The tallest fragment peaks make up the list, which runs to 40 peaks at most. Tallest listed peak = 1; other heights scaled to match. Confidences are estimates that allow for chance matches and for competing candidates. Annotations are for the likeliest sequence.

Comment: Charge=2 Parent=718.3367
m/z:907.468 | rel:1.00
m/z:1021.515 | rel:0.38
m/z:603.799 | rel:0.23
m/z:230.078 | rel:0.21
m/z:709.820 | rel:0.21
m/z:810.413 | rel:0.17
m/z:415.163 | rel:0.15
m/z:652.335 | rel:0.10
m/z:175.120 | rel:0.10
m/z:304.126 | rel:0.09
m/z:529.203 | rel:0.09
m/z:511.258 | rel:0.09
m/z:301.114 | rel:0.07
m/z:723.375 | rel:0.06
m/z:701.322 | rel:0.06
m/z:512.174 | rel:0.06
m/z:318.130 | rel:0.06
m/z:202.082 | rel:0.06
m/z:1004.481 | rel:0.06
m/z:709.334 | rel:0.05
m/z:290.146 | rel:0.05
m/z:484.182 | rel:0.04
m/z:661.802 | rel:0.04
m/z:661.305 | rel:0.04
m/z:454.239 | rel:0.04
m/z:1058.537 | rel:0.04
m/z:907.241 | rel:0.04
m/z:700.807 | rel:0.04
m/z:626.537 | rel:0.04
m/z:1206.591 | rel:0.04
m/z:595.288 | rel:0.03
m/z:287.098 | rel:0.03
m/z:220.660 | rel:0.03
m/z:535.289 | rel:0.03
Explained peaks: 907.468: y8, 1021.515: y9, 603.799: y11++, 230.078: b2, 709.820: precursor-NH3++, 810.413: y7, 415.163: b4, 652.335: y5, 175.120: y1, 529.203: b5, 511.258: y9++, 301.114: int DGQ, 723.375: y6, 512.174: b5-NH3, 202.082: a2, 1004.481: y9-NH3, 709.334: precursor-H2O++, 290.146: y2, 661.802: y12++ isotope, 661.305: y12++, 454.239: y8++, 1206.591: y11, 595.288: y11-NH3++, 287.098: b3
Best hit: NDGQNPSASFKDR
How sure: confident
Molecular formula: C58H90N20O23
Calculated monoisotopic mass: 1434.6488 Da
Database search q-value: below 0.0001

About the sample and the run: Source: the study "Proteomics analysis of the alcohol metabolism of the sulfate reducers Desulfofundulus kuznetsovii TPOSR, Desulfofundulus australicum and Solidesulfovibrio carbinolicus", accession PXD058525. Recorded for this sample: material: cells; genotype: wild type; treatment: electron donor: methanol; dose: 20 mM; medium: sulfate basal medium with cobalt and vitamin B12; time: mid-exponential phase. Digested with trypsin. Mass spectrometer Orbitrap Exploris 480, fragmentation HCD.